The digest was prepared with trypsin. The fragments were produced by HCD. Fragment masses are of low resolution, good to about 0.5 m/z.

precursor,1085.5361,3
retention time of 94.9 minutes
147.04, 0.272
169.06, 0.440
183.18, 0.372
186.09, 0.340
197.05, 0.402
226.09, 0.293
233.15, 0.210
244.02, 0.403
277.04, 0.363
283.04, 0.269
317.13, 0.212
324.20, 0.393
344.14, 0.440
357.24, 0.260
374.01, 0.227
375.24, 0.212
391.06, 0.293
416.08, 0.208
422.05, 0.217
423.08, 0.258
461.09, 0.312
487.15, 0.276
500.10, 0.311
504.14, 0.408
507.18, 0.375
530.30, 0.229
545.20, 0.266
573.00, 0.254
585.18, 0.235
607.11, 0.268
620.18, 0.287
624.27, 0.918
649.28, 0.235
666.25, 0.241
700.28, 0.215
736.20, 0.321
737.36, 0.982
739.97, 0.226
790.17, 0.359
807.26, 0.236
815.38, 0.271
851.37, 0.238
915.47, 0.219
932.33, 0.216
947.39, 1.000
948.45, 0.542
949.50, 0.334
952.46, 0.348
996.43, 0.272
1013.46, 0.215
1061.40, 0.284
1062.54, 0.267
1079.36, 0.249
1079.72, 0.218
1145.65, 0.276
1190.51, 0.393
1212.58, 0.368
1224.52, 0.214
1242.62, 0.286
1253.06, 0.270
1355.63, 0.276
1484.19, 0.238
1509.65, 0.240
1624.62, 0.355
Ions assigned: y1 +K at 147.04, y3 +AV at 317.13, y4 +G at 374.01, y5 +S at 461.09, y6 +Y at 624.27, y7 +L at 737.36, y9 +PI at 947.39, y11 +EN at 1190.51, y14 +GDF at 1509.65, y15 +D at 1624.62, b4++ at 244.02, b6 +SY at 736.20, b8 +PV at 932.33, b9 +F at 1079.36, b11 +YL at 1355.63, y6-NH3 at 607.11, b10-H2O at 1224.52, a5 at 545.20, y10 or b9-H2O at 1061.40, y9 iso1 at 948.45
Top candidate: LDKESYPVFYLFQDGDFENPILYSGAVK [99%]
Calculated monoisotopic mass: 3253.5859 Da
Cleavages seen: 15 of 27
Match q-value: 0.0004